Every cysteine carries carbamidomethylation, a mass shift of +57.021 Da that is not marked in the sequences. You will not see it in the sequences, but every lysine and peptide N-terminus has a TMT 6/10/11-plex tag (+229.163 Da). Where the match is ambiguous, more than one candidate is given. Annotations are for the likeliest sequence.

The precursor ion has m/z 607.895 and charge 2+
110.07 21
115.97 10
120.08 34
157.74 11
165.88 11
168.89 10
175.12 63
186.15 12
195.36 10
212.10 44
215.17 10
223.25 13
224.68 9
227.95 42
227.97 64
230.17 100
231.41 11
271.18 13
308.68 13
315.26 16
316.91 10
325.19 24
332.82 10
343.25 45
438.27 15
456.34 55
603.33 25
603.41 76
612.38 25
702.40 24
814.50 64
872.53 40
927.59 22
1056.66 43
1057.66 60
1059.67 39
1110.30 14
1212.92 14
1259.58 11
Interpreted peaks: y1 +R at 175.12, y5 at 612.38, y7 +LF at 872.53, b1 +L at 343.25, b2 +L at 456.34, b3 +F at 603.41, b5 +PN at 814.50, b6 +I at 927.59, y2-NH3 at 271.18, a1 at 315.26, internal-PNI at 325.19, internal-PNII at 438.27, imm F at 120.08, tag ion at 230.17
Assignment: LLFPNIIR
How sure: 98%
Formula: C56[13C]4H100N13[15N]O12; Theoretical neutral mass: 1213.7750 Da; Explained intensity: 52%; Bond coverage: 6 of 7; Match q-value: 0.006

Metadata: The specimen is from Drosophila melanogaster. Sample details: material: embryos; time: 18-24 h after egg laying; extract: anti-HA immunoprecipitation; mixed conditions: BRWD3-HA IP and Oregon-R control IP, 3 replicates each. enzyme=trypsin. The instrument in this experiment was Orbitrap Fusion; ions were fragmented by HCD.